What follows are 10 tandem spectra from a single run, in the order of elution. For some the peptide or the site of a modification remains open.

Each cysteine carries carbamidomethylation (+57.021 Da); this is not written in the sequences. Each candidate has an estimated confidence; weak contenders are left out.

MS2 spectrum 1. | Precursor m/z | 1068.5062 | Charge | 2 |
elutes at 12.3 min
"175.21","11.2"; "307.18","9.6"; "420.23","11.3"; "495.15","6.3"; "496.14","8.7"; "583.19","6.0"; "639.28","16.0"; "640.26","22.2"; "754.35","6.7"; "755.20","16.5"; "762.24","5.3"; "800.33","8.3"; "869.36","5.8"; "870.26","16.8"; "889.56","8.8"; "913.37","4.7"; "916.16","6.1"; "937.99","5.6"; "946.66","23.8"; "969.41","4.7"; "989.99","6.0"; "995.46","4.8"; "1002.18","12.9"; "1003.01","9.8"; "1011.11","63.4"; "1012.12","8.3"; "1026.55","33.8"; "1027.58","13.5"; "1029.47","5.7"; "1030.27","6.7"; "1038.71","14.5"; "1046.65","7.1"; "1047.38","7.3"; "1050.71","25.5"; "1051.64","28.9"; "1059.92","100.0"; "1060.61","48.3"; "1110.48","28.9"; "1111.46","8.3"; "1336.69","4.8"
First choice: DENKRTHNDIIHNENMR
Confidence in the match: near certain, 99%
Theoretical neutral mass: 2134.9926 Da
Matched intensity: 54%
Backbone bonds with an ion: 10 of 16
Measured neutral mass: 2134.998 Da
Order not shown by the fragments: K4-N8, H12-E14
Interpreted peaks: y1 175.21, y3 420.23, y6 800.33, y7 913.37, y8 1026.55, y14++ 889.56, y15++ 946.66, y16++ 1011.11, b8 995.46, b9 1110.48, b11 1336.69, b15++ 916.16, y16-H2O++ 1002.18, p-H2O++ 1059.92, y8 isotope 1027.58, b9 isotope 1111.46

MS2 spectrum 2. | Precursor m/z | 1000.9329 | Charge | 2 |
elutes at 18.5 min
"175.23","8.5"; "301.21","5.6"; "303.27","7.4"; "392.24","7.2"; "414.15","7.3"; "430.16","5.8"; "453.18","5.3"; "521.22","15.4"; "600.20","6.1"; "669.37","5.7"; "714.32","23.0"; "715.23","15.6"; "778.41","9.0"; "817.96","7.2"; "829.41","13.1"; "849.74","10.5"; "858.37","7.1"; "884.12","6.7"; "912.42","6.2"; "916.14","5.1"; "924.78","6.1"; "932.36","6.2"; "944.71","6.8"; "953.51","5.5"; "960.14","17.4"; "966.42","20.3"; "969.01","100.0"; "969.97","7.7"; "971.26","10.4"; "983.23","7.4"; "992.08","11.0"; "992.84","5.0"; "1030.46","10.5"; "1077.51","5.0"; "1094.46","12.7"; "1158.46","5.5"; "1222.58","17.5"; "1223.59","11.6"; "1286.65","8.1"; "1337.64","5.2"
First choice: IGDQWDKQHDMGHMM(+15.99)R
Confidence in the match: toss-up, 40%
Close rivals: IGDQWDKQHDMGHM(+15.99)MR (toss-up, 40%); IGDQWDKQHDM(+15.99)GHMMR (long shot, 15%)
The peaks do not settle the modification site.
Measured neutral mass: 1999.851 Da
Interpreted peaks for the leading candidate: y1 175.23, y3 453.18, y6 778.41, y8 1030.46, y9 1158.46, y10 1286.65, y13++ 858.37, y14++ 916.14, y15++ 944.71, b4 414.15, b5 600.20, b8 971.26, b8-H2O 953.51, b11-NH3 1337.64, p-H2O++ 992.08

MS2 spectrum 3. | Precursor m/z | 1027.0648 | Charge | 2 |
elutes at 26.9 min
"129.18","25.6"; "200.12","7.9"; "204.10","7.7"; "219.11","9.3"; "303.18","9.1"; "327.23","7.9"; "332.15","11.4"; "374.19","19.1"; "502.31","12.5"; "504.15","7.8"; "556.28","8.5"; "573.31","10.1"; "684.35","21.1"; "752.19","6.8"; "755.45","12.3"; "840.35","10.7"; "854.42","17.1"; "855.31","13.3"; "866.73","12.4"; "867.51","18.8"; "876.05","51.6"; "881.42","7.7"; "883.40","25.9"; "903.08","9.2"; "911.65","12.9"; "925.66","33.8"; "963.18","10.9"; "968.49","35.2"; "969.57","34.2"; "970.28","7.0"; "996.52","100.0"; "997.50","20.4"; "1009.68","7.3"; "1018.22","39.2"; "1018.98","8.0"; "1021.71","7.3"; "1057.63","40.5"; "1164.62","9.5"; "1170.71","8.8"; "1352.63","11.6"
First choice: DGRGAAQNIIPASTGAAKAVGK
Confidence in the match: very likely, 90%
Theoretical neutral mass: 2052.1076 Da
Matched intensity: 66%
Backbone bonds with an ion: 9 of 21
Measured neutral mass: 2052.115 Da
Order not shown by the fragments: D1-I9, P11-A12, S13-T14, G15-A16, G21-K22
Interpreted peaks: y2 204.10, y3 303.18, y4 374.19, y5 502.31, y6 573.31, y12 1057.63, y13 1170.71, b9 883.40, b10 996.52, b12 1164.62, b14 1352.63, b18++ 840.35, b19++ 876.05, b20++ 925.66, y6-NH3 556.28, y8-NH3 684.35, b8-H2O 752.19, a10 968.49, p-H2O++ 1018.22, b10 isotope 997.50

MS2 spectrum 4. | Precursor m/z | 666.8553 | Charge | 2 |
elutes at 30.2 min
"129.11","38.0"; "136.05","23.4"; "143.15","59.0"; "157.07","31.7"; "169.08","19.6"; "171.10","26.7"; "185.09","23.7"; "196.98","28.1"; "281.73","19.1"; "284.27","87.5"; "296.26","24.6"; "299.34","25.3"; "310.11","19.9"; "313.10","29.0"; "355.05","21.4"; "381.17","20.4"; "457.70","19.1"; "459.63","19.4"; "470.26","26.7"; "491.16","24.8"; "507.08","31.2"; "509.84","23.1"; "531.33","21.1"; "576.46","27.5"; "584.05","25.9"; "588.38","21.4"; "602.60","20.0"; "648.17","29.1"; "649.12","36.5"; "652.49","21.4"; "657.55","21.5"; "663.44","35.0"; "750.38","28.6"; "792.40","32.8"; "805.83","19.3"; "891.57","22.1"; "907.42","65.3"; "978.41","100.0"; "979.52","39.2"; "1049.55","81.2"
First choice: GILAADESTGSIAK
Confidence in the match: near certain, 98%
Theoretical neutral mass: 1331.6933 Da
Matched intensity: 46%
Backbone bonds with an ion: 7 of 13
Measured neutral mass: 1331.696 Da
Order not shown by the fragments: G1-I2, T9-K14
Interpreted peaks: y6 576.46, y7 663.44, y8 792.40, y9 907.42, y10 978.41, y11 1049.55, b2 171.10, b3 284.27, y1-H2O 129.11, a2 143.15, y10 isotope 979.52

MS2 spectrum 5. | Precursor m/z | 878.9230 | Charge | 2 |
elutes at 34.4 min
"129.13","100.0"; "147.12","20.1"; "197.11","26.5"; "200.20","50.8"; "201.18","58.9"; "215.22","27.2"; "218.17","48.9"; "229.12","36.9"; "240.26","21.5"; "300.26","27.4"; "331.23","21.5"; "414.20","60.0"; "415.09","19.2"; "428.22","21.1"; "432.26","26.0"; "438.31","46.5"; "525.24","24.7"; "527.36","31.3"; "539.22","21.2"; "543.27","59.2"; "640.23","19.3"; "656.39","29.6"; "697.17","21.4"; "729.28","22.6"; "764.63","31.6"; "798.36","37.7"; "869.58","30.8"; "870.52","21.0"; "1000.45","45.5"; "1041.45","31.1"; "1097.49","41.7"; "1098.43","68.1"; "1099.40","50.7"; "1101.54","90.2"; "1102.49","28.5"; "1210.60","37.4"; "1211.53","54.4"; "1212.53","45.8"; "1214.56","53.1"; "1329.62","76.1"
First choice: DLAKDITSDTSGDYQK
Confidence in the match: near certain, 99%
Theoretical neutral mass: 1755.8163 Da
Matched intensity: 50%
Backbone bonds with an ion: 10 of 15
Measured neutral mass: 1755.831 Da
Order not shown by the fragments: D1-L2, S8-D9, S11-D13, Y14-Q15
Interpreted peaks: y1 147.12, y3 438.31, y6 697.17, y7 798.36, y9 1000.45, y10 1101.54, y11 1214.56, y12 1329.62, y13++ 729.28, b2 229.12, b3 300.26, b4 428.22, b5 543.27, b6 656.39, y1-H2O 129.13, b5-H2O 525.24, a2 201.18, y10 isotope 1102.49

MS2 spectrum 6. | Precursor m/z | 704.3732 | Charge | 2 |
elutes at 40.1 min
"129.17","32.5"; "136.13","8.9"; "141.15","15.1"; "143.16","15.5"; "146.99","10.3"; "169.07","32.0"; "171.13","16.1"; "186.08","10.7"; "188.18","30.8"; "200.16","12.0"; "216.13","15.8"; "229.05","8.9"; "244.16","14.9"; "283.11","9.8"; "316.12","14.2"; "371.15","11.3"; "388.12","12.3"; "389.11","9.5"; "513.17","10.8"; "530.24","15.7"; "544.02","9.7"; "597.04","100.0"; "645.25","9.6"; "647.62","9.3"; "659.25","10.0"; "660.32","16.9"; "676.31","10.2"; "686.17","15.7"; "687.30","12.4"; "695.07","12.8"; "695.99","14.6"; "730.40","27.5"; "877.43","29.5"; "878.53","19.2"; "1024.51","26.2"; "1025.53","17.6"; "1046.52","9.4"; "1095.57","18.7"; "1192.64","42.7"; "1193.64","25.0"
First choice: NTPAFFAERLNK
Confidence in the match: near certain, 99%
Theoretical neutral mass: 1406.7306 Da
Matched intensity: 62%
Backbone bonds with an ion: 9 of 11
Measured neutral mass: 1406.732 Da
Order not shown by the fragments: R9-N11
Interpreted peaks: y1 146.99, y4 530.24, y5 659.25, y6 730.40, y7 877.43, y8 1024.51, y9 1095.57, y10 1192.64, y10++ 597.04, y11++ 647.62, b2 216.13, y1-H2O 129.17, y2-NH3 244.16, b6-H2O 660.32, a2 188.18, y7 isotope 878.53, y8 isotope 1025.53, y10 isotope 1193.64

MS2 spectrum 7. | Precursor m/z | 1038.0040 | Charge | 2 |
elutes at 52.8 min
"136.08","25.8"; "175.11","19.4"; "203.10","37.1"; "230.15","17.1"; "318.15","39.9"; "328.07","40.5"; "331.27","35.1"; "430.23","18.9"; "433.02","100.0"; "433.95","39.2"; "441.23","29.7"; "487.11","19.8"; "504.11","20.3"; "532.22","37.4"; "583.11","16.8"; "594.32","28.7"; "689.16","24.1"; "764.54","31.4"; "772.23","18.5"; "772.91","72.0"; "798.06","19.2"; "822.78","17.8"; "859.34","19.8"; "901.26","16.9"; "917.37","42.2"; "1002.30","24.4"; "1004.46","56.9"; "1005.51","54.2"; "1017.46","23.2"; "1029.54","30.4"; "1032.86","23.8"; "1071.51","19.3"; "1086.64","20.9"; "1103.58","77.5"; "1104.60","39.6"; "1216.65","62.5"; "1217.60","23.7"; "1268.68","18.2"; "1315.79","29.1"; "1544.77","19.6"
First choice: DSDDVPMVLVGNKCDLAAR
Confidence in the match: near certain, 99%
Theoretical neutral mass: 2073.9823 Da
Matched intensity: 50%
Backbone bonds with an ion: 9 of 18
Taxon: Sus scrofa
Measured neutral mass: 2073.993 Da
Order not shown by the fragments: D1-S2, P6-M7, G11-D15, L16-R19
Interpreted peaks: y4 430.23, y9 1004.46, y10 1103.58, y11 1216.65, y12 1315.79, b2 203.10, b3 318.15, b4 433.02, b5 532.22, b8 859.34, b10 1071.51, y10-NH3 1086.64, a5 504.11, y1 or a2 175.11, b4 isotope 433.95, y10 isotope 1104.60, y11 isotope 1217.60

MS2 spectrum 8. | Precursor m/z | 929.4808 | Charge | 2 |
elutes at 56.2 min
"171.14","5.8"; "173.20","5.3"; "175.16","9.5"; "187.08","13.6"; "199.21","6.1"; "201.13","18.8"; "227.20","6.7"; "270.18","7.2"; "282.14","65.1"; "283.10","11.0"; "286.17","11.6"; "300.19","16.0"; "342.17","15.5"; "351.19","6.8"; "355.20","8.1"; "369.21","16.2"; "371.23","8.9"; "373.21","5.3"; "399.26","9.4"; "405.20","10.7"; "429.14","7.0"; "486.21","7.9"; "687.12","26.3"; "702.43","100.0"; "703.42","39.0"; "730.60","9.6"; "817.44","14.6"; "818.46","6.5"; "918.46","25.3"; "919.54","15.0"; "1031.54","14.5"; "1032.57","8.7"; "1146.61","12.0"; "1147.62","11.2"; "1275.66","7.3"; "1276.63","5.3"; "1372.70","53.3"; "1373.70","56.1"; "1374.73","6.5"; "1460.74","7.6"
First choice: LSVVSPEDLTDPTVTER
Confidence in the match: near certain, 99%
Theoretical neutral mass: 1856.9367 Da
Matched intensity: 79%
Backbone bonds with an ion: 12 of 16
Measured neutral mass: 1856.947 Da
Order not shown by the fragments: L1-S2, P12-V14, T15-E16
Interpreted peaks: y1 175.16, y3 405.20, y6 702.43, y7 817.44, y8 918.46, y9 1031.54, y10 1146.61, y11 1275.66, y12 1372.70, y12++ 687.12, y13++ 730.60, b2 201.13, b3 300.19, b4 399.26, y2-H2O 286.17, b3-H2O 282.14, a2 173.20, a4 371.23, y6 isotope 703.42, y7 isotope 818.46, y8 isotope 919.54, y9 isotope 1032.57, y11 isotope 1276.63, y12 isotope 1373.70

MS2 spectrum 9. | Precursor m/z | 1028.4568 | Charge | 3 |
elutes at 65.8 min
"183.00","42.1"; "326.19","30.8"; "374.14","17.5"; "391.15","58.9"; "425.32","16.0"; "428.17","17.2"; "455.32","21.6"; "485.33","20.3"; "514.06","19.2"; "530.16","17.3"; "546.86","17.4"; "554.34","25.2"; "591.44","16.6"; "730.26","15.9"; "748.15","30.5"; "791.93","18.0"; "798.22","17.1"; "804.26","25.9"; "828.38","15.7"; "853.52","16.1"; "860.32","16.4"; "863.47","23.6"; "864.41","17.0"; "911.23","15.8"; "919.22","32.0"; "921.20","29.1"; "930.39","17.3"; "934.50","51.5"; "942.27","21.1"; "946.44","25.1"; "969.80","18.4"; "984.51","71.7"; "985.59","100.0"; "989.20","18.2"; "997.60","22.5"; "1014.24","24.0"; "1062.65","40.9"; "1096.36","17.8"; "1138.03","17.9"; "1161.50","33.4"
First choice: TNTNVNCPIECFM(+15.99)PLDVQADIEDSRE
Confidence in the match: very likely, 90%
Theoretical neutral mass: 3082.3318 Da
Matched intensity: 32%
Backbone bonds with an ion: 9 of 25
Measured neutral mass: 3082.349 Da
Order not shown by the fragments: T1-V5, N6-C7, P8-I9, E10-D16, I21-D23, S24-E26
Interpreted peaks: y3 391.15, y6 748.15, y7 863.47, y8 934.50, y9 1062.65, y10 1161.50, b5 530.16, b7 804.26, b9 1014.24, y3-NH3 374.14, y6-H2O 730.26

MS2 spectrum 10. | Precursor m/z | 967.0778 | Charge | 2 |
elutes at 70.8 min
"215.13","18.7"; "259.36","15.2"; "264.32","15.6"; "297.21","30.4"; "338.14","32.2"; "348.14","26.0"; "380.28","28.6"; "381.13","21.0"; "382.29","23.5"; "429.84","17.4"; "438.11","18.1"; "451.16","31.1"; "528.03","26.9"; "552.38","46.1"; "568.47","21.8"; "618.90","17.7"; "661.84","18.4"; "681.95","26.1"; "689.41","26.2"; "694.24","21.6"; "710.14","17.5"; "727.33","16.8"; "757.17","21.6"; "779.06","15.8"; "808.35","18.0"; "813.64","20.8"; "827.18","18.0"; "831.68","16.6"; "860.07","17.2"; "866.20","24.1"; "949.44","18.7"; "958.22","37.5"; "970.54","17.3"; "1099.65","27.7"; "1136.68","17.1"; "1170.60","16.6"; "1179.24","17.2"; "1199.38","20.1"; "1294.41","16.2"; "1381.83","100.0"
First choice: (-17.03)-QLLLTPNAVVIVEDAKVK
Confidence in the match: toss-up, 60%
Measured neutral mass: 1932.141 Da
Interpreted peaks: y6 689.41, y10 1099.65, y11 1170.60, y13 1381.83, b3 338.14, b4 451.16, b5 552.38, p-H2O++ 958.22

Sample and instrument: Material from Sus scrofa domesticus was analysed. Conditions of this sample: strain: Duroc; material: seminal plasma extracellular vesicles; method: nano-LC C18, Orbitrap Fusion Lumos, positive mode, data-dependent acquisition. The proteins were cleaved with trypsin. The peptide ions were fragmented by HCD. Low-resolution MS/MS; allow 0.5 m/z on fragment masses.